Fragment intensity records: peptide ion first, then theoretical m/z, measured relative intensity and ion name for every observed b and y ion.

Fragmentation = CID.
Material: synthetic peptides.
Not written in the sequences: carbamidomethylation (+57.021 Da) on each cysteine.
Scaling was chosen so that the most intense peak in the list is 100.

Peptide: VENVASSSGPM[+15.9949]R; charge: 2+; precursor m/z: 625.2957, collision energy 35
x 175.119; y 1; ion y1 / x 229.118; y 7; ion b2 / x 322.154; y 1; ion y2 / x 343.161; y 19; ion b3 / x 369.166; y 1; ion y7^2 / x 404.685; y 1; ion y8^2 / x 419.207; y 16; ion y3 / x 442.230; y 28; ion b4 / x 454.219; y 1; ion y9^2 / x 476.229; y 52; ion y4
x 511.240; y 15; ion y10^2 / x 513.267; y 26; ion b5 / x 563.261; y 30; ion y5 / x 575.761; y 4; ion y11^2 / x 600.299; y 12; ion b6 / x 650.293; y 35; ion y6 / x 687.331; y 7; ion b7 / x 737.325; y 76; ion y7 / x 774.363; y 14; ion b8 / x 808.362; y 100; ion y8
x 831.384; y 7; ion b9 / x 907.430; y 10; ion y9 / x 928.437; y 1; ion b10 / x 1021.473; y 17; ion y10 / x 1075.472; y 4; ion b11 / x 1150.516; y 1; ion y11

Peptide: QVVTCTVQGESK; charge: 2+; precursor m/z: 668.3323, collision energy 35
x 228.134; y 14; ion b2 / x 234.145; y 25; ion y2 / x 324.172; y 1; ion y6^2 / x 327.203; y 16; ion b3 / x 363.187; y 5; ion y3 / x 420.209; y 61; ion y4 / x 428.250; y 7; ion b4 / x 454.711; y 6; ion y8^2 / x 505.235; y 77; ion y9^2 / x 548.267; y 57; ion y5
x 554.769; y 27; ion y10^2 / x 588.281; y 4; ion b5 / x 647.336; y 26; ion y6 / x 689.329; y 4; ion b6 / x 748.384; y 65; ion y7 / x 788.397; y 8; ion b7 / x 908.414; y 66; ion y8 / x 916.456; y 12; ion b8 / x 973.477; y 2; ion b9 / x 1009.462; y 100; ion y9
x 1102.520; y 13; ion b10 / x 1108.530; y 85; ion y10 / x 1189.552; y 4; ion b11 / x 1207.599; y 1; ion y11

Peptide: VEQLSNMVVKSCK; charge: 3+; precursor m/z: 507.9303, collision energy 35
x 147.113; y 1; ion y1 / x 229.118; y 13; ion b2 / x 261.639; y 1; ion y4^2 / x 307.143; y 1; ion y2 / x 311.173; y 1; ion y5^2 / x 357.177; y 5; ion b3 / x 360.707; y 1; ion y6^2 / x 394.175; y 1; ion y3 / x 426.228; y 9; ion y7^2 / x 470.261; y 3; ion b4
x 483.249; y 3; ion y8^2 / x 522.270; y 1; ion y4 / x 526.765; y 12; ion y9^2 / x 557.293; y 1; ion b5 / x 564.808; y 1; ion b10^2 / x 583.307; y 28; ion y10^2 / x 608.324; y 1; ion b11^2 / x 621.339; y 1; ion y5 / x 647.336; y 100; ion y11^2 / x 688.339; y 1; ion b12^2
x 711.858; y 13; ion y12^2 / x 720.407; y 1; ion y6 / x 802.376; y 1; ion b7 / x 851.448; y 1; ion y7 / x 901.445; y 1; ion b8 / x 965.491; y 1; ion y8 / x 1052.523; y 1; ion y9 / x 1165.607; y 1; ion y10